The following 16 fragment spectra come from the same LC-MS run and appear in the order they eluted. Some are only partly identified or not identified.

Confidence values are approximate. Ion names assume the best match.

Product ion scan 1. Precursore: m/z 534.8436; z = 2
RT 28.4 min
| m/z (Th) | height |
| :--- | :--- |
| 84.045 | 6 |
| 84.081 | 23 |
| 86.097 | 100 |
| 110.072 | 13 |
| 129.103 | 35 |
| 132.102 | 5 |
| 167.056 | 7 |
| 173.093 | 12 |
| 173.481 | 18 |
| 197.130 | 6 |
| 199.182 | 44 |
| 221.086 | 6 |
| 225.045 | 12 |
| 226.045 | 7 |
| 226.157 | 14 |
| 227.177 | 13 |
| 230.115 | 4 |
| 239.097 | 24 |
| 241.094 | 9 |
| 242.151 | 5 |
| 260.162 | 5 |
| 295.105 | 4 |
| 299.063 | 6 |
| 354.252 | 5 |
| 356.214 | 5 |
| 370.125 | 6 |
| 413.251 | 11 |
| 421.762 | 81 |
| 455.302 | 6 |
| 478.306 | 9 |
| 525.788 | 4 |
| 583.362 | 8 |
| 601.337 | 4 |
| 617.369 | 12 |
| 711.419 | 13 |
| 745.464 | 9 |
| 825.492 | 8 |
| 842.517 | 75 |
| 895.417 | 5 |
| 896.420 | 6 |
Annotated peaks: immonium Q-NH3 (84.045), immonium K-NH3 (84.081), immonium L/I (86.097), y1 (132.102), a2 (199.182), int(PK) (226.157), b2 (227.177), int(TQ) (230.115), y2-H2O (242.151), y2 (260.162), int(PKK) (354.252), y7-NH3(2+) (413.251), y7(2+) (421.762), int(PKKT) (455.302), y8(2+) (478.306), int(PKKTQ) (583.362), y5 (617.369), int(PKKTQQ) (711.419), y6 (745.464), y7-NH3 (825.492), y7 (842.517)
Sequence: ILPKKTQQL (0.95)

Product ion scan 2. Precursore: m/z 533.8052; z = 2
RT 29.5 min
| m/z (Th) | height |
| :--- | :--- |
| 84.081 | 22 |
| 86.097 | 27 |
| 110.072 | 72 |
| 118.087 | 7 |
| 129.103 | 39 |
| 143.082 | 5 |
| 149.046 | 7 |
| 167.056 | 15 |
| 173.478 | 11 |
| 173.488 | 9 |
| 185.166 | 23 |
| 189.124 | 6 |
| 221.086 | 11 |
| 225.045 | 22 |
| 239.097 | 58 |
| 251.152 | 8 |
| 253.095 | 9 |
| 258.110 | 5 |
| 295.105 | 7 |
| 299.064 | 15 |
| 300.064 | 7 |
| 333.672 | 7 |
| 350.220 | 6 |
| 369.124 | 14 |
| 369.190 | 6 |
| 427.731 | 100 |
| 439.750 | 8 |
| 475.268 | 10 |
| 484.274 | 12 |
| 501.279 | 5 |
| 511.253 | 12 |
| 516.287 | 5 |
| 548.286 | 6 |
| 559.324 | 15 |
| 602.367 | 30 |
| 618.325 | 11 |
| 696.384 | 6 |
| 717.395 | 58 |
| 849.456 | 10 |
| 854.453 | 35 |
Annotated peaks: immonium L/I (86.097), immonium H (110.072), y1 (118.087), a2 (185.166), y2 (189.124), int(LH) (251.152), int(HD) (253.095), b3 (350.220), y8(2+) (427.731), b8(2+) (439.750), b9(2+) (475.268), y9(2+) (484.274), y6 (602.367), y7 (717.395), y8 (854.453)
Sequence: VLHDGRTVAV (0.95)

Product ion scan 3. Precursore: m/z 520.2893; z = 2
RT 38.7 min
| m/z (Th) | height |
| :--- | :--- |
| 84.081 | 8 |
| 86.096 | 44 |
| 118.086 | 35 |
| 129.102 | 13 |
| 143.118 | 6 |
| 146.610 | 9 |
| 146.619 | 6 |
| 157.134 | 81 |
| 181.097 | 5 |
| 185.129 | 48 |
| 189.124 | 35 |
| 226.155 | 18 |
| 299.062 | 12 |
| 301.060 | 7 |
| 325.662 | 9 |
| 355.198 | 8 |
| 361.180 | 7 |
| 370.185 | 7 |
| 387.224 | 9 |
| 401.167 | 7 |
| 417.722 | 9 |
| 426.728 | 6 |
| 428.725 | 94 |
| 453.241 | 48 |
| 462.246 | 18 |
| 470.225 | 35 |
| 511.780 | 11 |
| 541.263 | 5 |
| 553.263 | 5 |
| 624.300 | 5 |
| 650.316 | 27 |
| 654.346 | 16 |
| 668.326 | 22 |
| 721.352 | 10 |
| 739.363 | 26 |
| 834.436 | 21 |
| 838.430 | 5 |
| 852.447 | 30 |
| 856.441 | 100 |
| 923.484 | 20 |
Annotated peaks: -
Sequence: none found
A peptide near this m/z would explain some peaks: ALPKEDPTAV, 2+, precursor 520.79. Ions: y1 (118.086), b2 (185.129), y2 (189.124), y4 (387.224), b6 (654.346), b8 (852.447), y8 (856.441), b9 (923.484)

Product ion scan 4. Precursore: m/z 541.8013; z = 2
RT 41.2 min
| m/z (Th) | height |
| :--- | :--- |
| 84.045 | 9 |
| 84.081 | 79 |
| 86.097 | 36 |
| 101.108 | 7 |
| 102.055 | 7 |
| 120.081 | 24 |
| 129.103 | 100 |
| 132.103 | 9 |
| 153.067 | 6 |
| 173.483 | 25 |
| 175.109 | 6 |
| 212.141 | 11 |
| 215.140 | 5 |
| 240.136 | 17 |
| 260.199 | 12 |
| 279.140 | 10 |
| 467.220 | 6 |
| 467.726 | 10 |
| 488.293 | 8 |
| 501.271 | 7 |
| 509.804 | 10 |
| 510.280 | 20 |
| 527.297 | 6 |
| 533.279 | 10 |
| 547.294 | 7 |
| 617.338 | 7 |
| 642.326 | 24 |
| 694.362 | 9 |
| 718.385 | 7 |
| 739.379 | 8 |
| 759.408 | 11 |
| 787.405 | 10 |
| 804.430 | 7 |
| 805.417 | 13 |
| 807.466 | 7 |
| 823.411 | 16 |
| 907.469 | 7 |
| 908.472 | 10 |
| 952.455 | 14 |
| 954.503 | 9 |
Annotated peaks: immonium E-H2O (84.045), immonium K-NH3 (84.081), immonium L/I (86.097), a1 (101.108), immonium E (102.055), immonium F (120.081), y1 (132.103), b2-CH4SO (212.141), y2 (260.199), precursor-CH4SO(2+) (509.804), b5 (547.294), b6 (694.362), b7-CH4SO (759.408), y7 (807.466), b7 (823.411), y8 (954.503)
Sequence: KM[+15.9949]TAVFEKL (0.98)

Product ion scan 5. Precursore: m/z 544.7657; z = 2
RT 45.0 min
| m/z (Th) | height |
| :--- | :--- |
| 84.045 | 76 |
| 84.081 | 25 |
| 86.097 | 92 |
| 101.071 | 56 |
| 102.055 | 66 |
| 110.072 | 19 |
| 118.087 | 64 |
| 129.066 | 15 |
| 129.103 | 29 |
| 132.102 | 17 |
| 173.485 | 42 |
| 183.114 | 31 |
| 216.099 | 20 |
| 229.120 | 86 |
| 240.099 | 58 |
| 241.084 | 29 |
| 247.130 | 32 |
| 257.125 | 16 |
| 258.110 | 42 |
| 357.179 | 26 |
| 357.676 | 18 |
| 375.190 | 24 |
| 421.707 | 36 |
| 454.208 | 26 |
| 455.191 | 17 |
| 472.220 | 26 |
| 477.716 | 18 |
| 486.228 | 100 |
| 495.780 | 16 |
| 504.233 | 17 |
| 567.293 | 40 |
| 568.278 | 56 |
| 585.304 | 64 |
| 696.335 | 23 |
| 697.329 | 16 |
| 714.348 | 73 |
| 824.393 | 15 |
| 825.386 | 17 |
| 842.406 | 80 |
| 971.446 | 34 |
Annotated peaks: immonium E-H2O (84.045), immonium L/I (86.097), a1 (101.071), immonium E (102.055), y1 (118.087), int(TN) (216.099), y2-H2O (229.120), b2-NH3 (240.099), y2 (247.130), b2 (257.125), int(EQ) (258.110), y3-H2O (357.179), y3 (375.190), b4-H2O (454.208), b4-NH3 (455.191), b4 (472.220), y4-H2O (486.228), y4 (504.233), b5-H2O (567.293), b5-NH3 (568.278), b5 (585.304), b6-H2O (696.335), b6 (714.348), b7-H2O (824.393), b7-NH3 (825.386), b7 (842.406), b8 (971.446)
Sequence: QQTNIEQEV (0.95)

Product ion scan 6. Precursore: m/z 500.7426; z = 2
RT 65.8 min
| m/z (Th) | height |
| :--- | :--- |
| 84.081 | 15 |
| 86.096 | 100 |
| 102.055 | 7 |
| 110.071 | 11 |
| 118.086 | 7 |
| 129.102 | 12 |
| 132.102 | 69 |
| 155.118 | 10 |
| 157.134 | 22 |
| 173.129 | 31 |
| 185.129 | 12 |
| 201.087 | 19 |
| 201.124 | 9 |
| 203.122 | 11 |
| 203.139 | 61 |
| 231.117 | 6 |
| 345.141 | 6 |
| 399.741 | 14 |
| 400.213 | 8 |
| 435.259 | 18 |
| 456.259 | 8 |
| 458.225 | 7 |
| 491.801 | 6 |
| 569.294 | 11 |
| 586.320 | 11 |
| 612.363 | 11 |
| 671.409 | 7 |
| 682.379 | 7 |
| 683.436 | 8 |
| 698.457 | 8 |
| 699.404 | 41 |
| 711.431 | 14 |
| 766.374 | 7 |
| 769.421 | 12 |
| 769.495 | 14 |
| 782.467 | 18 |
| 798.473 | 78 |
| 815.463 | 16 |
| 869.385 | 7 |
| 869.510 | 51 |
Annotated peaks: -
Sequence: unassigned

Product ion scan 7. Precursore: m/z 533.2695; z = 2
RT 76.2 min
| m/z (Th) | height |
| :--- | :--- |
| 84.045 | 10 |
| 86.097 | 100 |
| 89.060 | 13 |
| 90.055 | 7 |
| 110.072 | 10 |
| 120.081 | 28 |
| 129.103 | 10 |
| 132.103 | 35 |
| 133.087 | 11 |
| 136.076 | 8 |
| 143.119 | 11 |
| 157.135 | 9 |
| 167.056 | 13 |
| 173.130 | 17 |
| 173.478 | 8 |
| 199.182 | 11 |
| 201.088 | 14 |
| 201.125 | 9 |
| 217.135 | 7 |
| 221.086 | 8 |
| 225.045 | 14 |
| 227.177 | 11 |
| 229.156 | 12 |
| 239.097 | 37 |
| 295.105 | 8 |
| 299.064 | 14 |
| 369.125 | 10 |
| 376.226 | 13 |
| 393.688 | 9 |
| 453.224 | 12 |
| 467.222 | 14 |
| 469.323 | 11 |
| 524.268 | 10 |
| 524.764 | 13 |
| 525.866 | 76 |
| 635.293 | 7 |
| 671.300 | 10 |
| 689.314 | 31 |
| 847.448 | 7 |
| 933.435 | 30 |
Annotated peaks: immonium E-H2O (84.045), immonium L/I (86.097), y1 (90.055), a2 (199.182), y2-H2O (201.088), b2 (227.177), precursor-H2O(2+) (524.268), precursor-NH3(2+) (524.764), b7 (847.448)
Sequence: LLMQTLM[+15.9949]EA (0.20); LLM[+15.9949]QTLMEA (0.15)
The doubt is over which residue is modified.

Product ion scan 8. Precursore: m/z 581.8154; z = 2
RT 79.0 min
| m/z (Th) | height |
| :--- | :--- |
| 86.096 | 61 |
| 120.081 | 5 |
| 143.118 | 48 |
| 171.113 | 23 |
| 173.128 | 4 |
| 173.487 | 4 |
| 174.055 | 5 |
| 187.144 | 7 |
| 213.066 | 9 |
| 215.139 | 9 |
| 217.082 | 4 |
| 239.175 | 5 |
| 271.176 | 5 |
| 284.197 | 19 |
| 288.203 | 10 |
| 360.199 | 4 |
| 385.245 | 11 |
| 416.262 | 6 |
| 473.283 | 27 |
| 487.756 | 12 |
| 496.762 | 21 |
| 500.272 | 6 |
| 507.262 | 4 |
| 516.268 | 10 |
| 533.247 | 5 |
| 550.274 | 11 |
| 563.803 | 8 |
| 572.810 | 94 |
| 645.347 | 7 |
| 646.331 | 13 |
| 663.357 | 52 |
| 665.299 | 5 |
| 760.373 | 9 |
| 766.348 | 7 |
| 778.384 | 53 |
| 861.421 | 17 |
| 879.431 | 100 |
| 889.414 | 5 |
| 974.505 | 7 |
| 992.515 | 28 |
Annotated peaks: -
Sequence: unassigned

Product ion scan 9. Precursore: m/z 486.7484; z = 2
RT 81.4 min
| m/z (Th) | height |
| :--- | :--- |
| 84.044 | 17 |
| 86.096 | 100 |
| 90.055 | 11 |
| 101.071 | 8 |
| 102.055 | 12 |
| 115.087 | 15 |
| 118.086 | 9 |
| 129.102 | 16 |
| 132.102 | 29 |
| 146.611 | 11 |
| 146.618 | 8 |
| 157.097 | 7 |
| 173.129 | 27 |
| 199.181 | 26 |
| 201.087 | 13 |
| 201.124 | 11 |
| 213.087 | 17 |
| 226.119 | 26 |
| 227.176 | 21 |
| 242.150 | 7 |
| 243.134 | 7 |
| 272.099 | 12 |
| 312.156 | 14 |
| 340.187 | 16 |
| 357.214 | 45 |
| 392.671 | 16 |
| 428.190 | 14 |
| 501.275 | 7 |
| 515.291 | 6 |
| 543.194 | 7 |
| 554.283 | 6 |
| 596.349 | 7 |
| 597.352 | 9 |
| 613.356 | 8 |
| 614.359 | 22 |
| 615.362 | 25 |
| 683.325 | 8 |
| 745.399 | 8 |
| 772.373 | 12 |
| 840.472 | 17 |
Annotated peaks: -
Sequence: no confident match

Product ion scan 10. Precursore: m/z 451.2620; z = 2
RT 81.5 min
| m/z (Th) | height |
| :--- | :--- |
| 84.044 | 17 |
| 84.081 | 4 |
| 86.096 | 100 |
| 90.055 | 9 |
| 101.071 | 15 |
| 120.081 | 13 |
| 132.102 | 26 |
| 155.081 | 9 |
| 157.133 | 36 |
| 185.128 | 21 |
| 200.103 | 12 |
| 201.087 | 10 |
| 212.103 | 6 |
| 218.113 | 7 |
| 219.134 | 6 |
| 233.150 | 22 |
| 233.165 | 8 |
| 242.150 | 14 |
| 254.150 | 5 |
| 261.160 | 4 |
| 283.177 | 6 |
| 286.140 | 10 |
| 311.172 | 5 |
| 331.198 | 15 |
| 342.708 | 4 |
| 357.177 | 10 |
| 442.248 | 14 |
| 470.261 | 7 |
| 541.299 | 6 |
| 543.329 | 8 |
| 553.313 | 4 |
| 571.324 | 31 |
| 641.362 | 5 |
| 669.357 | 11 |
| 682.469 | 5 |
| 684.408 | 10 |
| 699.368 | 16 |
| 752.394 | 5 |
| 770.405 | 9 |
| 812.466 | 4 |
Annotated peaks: immonium Q-NH3 (84.044), immonium L/I (86.096), y1 (90.055), immonium Q (101.071), immonium F (120.081), int(GP) (155.081), y2-H2O (200.103), y2-NH3 (201.087), int(GPG) (212.103), y2 (218.113), a2 (233.165), int(PGV) (254.150), b2 (261.160), int(GPGV) (311.172), y3 (331.198), y5-NH3 (470.261), a6 (543.329), b6-H2O (553.313), b6 (571.324), y7 (641.362), b7 (684.408), b8 (812.466)
Sequence: FLGPGVLQA (0.85)
Further peaks fit a co-eluting peptide: ALGDLAQTL, 2+, precursor 451.25. Ions: y1 (132.102), b2 (185.128), y2 (233.150), b3 (242.150), b4 (357.177), b6 (541.299), b7 (669.357), b8 (770.405)

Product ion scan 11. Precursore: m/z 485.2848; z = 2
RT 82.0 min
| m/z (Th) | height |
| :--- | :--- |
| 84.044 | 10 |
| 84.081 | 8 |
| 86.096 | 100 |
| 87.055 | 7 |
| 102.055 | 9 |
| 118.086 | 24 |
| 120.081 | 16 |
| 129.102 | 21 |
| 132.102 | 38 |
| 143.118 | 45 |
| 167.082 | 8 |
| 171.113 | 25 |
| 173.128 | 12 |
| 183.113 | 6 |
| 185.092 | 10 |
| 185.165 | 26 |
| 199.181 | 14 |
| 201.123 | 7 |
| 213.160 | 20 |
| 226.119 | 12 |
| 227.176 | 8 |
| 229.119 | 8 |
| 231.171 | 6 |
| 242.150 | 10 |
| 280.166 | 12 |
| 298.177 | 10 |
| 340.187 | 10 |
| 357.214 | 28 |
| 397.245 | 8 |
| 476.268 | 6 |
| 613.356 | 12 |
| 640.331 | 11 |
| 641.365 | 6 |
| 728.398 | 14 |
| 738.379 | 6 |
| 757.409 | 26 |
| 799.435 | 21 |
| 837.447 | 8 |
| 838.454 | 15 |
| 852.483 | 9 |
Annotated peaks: immonium E-H2O (84.044), immonium L/I (86.096), immonium E (102.055), y1 (118.086), a2 (173.128), b2-H2O (183.113), b2 (201.123), b4 (357.214), y6 (613.356), b9 (852.483)
Sequence: TVVGVLGEPV (0.20); LLASEVPQL (0.20)
More than one peptide fits the precursor and some of the fragments.

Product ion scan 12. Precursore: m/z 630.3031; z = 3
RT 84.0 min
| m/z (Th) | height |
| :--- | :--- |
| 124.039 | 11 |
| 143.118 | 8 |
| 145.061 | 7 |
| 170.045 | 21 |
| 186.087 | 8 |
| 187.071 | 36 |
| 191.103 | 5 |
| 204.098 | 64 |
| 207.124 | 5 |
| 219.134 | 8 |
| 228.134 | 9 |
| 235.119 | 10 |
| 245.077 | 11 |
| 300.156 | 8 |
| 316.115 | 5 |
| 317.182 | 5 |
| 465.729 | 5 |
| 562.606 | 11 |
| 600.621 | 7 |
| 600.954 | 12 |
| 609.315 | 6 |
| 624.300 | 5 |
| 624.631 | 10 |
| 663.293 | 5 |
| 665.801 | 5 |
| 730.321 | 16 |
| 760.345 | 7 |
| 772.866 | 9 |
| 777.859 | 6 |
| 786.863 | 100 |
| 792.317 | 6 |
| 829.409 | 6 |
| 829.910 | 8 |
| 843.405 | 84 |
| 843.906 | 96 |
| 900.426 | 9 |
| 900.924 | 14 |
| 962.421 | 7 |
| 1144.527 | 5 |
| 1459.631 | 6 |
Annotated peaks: -
Sequence: no confident match

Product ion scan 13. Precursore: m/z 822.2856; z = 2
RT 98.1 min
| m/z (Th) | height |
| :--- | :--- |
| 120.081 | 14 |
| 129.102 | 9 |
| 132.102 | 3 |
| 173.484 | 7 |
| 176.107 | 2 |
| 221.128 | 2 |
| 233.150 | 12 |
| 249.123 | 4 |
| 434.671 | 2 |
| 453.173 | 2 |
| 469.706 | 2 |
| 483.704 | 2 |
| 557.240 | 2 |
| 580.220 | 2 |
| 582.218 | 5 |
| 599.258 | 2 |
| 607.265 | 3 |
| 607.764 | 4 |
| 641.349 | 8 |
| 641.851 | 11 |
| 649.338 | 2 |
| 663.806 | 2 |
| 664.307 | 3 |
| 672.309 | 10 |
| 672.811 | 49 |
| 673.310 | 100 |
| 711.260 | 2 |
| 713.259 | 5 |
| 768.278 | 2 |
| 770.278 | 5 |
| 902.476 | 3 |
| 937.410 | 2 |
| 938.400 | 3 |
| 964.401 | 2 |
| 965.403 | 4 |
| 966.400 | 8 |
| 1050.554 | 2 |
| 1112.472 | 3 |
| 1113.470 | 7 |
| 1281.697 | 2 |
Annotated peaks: -
Sequence: not identified

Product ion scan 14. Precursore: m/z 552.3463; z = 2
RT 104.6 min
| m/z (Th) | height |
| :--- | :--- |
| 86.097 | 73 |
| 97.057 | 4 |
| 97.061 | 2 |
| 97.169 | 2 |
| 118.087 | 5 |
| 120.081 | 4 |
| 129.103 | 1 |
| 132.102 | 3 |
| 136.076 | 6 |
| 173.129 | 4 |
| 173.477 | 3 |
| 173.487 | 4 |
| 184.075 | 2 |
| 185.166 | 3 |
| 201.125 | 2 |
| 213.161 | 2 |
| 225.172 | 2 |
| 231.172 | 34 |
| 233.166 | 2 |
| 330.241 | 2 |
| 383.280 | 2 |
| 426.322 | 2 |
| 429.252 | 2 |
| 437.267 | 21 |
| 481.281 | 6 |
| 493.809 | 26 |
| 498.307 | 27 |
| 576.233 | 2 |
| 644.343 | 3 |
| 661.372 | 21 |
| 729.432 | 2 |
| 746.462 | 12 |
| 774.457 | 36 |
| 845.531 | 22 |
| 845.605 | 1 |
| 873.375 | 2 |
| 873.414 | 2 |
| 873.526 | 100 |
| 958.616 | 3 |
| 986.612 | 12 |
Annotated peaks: immonium L/I (86.097), y1 (118.087), immonium Y (136.076), y2-H2O (213.161), y2 (231.172), y3 (330.241), b3 (383.280), b7(2+) (437.267), b4-NH3 (481.281), b8(2+) (493.809), b4 (498.307), b5-NH3 (644.343), b5 (661.372), a6 (746.462), b6 (774.457), a7 (845.531), b7 (873.526), a8 (958.616), b8 (986.612)
Sequence: RLLDYLVIV (0.98)

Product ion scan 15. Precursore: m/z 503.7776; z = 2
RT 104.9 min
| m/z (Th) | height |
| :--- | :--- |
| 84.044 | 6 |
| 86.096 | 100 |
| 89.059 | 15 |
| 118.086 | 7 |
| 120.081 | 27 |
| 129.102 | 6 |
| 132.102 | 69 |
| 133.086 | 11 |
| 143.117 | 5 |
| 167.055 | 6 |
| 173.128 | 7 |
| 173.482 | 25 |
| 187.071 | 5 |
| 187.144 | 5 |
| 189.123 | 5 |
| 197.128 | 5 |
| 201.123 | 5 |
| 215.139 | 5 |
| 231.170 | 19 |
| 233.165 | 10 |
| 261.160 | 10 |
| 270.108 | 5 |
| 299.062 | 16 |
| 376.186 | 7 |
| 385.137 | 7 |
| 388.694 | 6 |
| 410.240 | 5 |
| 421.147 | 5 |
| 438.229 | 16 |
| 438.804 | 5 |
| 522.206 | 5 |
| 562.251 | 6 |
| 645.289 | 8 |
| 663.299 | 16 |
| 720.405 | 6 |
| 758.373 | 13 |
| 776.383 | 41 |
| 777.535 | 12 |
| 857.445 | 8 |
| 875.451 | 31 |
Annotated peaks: immonium L/I (86.096), immonium F (120.081), y1 (132.102), int(DA) (187.071), int(TL-CO) (187.144), int(TL-H2O) (197.128), int(TL) (215.139), y2 (231.170), a2 (233.165), b2 (261.160), b3 (376.186), b5 (562.251), b6-H2O (645.289), b6 (663.299), b7-H2O (758.373), b7 (776.383), b8-H2O (857.445), b8 (875.451)
Sequence: FLDADTLVL (0.95)

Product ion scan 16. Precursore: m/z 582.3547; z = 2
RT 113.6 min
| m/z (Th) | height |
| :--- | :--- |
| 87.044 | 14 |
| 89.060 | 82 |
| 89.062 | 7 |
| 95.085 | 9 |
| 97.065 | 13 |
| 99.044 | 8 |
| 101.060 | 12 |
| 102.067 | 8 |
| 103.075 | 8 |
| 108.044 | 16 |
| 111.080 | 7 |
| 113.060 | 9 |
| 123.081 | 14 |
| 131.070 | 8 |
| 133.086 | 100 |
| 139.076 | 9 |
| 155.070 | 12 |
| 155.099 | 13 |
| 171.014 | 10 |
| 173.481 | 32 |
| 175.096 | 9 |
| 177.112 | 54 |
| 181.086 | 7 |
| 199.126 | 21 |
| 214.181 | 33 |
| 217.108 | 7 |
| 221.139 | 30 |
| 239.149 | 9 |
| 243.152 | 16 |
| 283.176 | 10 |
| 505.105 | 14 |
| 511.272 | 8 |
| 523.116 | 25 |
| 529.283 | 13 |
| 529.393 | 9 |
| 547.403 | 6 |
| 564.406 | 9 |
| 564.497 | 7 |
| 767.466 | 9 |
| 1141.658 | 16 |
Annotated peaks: -
Sequence: unassigned

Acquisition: The sample was prepared from Homo sapiens. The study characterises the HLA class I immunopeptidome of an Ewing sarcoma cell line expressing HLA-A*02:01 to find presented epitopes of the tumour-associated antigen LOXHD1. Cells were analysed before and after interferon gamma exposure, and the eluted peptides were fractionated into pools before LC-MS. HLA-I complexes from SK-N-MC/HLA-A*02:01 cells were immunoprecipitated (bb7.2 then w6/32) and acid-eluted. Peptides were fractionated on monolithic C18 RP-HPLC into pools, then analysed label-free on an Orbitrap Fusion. Recorded for this sample: run type: fraction series; strain: SK-N-MC expressing HLA-A*02:01; material: cells; health: Ewing sarcoma; treatment: interferon gamma; dose: 100 IU/mL; time: 24 h; extract: HLA class I peptides (bb7.2 immunoprecipitation); fraction: 2. Note that the peptides were measured with no protease digestion. MS2 spectra: HCD, acquired on Orbitrap Fusion.